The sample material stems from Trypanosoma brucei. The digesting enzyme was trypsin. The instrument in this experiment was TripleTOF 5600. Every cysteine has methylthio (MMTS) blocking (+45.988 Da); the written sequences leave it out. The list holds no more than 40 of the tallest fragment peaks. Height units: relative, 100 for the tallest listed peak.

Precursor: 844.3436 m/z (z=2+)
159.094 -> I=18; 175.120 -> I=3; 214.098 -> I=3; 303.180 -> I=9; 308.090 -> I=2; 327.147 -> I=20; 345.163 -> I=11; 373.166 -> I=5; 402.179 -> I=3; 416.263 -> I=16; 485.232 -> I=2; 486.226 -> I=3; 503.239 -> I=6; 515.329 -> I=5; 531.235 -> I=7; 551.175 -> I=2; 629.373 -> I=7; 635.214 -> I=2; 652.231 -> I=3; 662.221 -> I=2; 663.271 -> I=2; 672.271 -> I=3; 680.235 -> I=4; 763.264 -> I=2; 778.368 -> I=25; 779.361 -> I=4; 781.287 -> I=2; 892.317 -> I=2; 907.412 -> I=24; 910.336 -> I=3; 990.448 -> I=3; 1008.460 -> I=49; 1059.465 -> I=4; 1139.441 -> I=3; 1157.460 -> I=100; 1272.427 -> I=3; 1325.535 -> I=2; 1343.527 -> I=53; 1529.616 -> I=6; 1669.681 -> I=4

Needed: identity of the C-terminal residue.
Arginine, written R.

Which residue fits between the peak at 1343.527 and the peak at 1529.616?
Observed difference: 186.089. Matching residue: tryptophan (W). Residue mass: 186.079.

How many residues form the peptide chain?
13 amino acid residues.

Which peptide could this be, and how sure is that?
GTWWCTECNVLQR
Confidence: almost certain

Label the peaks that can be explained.
159.094 immonium W, 175.120 y1+, 303.180 y2+, 327.147 b3-H2O+, 373.166 internal-WW, 416.263 y3+, 503.239 a4+, 515.329 y4+, 531.235 b4+, 629.373 y5+, 652.231 a5+, 662.221 b5-H2O+, 663.271 y10-H2O++, 672.271 y10++, 680.235 b5+, 763.264 b6-H2O+, 778.368 y6+, 779.361 y6+ isotope, 781.287 b6+, 892.317 b7-H2O+, 907.412 y7+, 910.336 b7+, 990.448 y8-H2O+, 1008.460 y8+, 1139.441 y9-H2O+, 1157.460 y9+, 1272.427 b10+, 1325.535 y10-H2O+, 1343.527 y10+, 1529.616 y11+

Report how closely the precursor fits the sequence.
The expected m/z is 844.3460, making the error -2.9 ppm.

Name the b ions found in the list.
b4, b5, b6, b7 and b10.